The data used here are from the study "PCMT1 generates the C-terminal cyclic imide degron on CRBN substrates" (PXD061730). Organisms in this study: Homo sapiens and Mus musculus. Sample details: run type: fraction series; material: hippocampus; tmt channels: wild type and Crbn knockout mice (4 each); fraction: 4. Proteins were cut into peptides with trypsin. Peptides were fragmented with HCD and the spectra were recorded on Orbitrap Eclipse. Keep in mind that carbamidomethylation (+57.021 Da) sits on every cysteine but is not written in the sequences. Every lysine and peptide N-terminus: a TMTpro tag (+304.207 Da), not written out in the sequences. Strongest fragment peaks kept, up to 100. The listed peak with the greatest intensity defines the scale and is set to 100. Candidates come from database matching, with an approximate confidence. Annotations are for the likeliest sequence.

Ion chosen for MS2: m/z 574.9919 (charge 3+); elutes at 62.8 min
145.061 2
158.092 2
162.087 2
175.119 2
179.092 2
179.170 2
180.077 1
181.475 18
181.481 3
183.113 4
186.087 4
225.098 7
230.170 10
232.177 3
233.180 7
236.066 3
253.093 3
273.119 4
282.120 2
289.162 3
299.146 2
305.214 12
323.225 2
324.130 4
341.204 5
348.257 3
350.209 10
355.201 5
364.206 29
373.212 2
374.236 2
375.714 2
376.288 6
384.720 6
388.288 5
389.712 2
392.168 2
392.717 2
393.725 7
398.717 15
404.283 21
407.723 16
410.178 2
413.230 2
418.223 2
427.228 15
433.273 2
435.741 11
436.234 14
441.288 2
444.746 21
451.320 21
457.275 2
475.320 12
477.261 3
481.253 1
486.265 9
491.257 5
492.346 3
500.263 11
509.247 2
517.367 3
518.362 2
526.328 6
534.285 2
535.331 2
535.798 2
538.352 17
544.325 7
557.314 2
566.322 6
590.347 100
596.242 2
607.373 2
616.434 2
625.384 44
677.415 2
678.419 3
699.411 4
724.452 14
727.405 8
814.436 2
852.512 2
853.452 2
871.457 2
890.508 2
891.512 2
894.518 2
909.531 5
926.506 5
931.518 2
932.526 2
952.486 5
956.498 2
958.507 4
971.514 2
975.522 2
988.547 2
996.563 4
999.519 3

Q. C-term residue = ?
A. K (lysine).

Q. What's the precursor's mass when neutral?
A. 1721.954 Da, which is the difference m/z − 1.00728 multiplied by 3.

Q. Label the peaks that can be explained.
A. 145.06 [int SG] | 158.09 [int GQ-28] | 186.09 [int GQ] | 225.10 [int HS] | 253.09 [int DH] | 273.12 [int SGQ] | 282.12 [int HSG] | 305.21 [cleaved tag] | 324.13 [int ADH] | 355.20 [b4-18^2] | 364.21 [b4^2] | 376.29 [a1] | 398.72 [b5-18^2] | 404.28 [b1] | 407.72 [b5^2] | 410.18 [int HSGQ] | 427.23 [b6-18^2] | 436.23 [b6^2] | 451.32 [y1] | 475.32 [b2] | 491.26 [b7-18^2] | 500.26 [b7^2] | 538.35 [y2] | 590.35 [b3] | 607.37 [y3-18] | 625.38 [y3] | 699.41 [a4] | 724.45 [y4] | 727.41 [b4] | 814.44 [b5] | 852.51 [y5] | 853.45 [b6-18] | 871.46 [b6] | 909.53 [y6] | 996.56 [y7] | 999.52 [b7]

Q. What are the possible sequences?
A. VADHSGQVSSK (prob. 99%)

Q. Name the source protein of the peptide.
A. COMM domain-containing protein 6 (Commd6, Q3V4B5, Mus musculus), residues 51 to 61.

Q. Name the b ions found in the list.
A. b1, b2, b3, b4, b5, b6 and b7.

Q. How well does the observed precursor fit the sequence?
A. Compared with the calculated m/z (574.9925), the error amounts to -1.1 ppm.

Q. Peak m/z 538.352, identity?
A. Identity of m/z 538.352: y2 - the last 2 residues (SK), charge 1+.